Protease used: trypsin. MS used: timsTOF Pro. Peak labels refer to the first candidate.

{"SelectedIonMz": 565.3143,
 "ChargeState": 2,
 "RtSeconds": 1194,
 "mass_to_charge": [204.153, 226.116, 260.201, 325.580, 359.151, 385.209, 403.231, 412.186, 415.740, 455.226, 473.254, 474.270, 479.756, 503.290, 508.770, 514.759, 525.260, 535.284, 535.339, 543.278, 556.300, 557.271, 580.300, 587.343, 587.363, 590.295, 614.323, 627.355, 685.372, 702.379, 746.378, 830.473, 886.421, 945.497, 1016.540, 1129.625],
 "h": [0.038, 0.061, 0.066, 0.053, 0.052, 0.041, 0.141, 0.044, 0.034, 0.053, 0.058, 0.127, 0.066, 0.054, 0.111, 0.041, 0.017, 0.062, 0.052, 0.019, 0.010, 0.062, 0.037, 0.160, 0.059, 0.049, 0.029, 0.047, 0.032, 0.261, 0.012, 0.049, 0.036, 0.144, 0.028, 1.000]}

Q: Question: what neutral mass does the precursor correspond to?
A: 1128.614 Da; that is (m/z − 1.00728) times 2.

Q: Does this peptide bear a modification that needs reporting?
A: No reportable modification.

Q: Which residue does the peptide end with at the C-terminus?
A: It is arginine (R).

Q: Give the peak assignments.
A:
m/z 403.23: y3+
m/z 474.27: y4+
m/z 587.34: y5+
m/z 702.38: y6+
m/z 830.47: y7+
m/z 415.74: y7++
m/z 945.50: y8+
m/z 473.25: y8++
m/z 1016.54: y9+
m/z 508.77: y9++
m/z 543.28: b5+
m/z 525.26: b5-H2O+
m/z 1129.63: prec+

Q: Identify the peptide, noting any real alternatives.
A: LADKDLALDR
Match confidence: 0.99

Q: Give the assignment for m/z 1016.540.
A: The signal at m/z 1016.540 is annotated y9+: the last 9 residues (ADKDLALDR), charge 1+.